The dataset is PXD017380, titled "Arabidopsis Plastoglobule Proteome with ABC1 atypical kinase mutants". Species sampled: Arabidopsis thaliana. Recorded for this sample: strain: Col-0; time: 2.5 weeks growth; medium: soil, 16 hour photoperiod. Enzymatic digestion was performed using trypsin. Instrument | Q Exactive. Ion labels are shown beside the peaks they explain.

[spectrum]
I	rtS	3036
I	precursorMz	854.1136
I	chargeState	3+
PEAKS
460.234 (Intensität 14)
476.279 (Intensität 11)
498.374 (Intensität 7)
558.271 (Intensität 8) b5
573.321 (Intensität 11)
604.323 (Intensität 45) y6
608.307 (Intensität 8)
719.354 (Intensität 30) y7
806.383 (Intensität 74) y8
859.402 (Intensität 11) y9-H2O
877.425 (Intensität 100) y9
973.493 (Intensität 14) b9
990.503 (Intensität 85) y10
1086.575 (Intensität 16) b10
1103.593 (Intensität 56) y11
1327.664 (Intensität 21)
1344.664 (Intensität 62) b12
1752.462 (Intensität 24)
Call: IESIDSLTNLEEIILASDGAMVAR [90%]
Theoretical neutral mass: 2559.3102 Da
Share of listed intensity explained: 84%
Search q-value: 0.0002
Residues the ladder does not order: I1-D5, S6-N9, G19-R24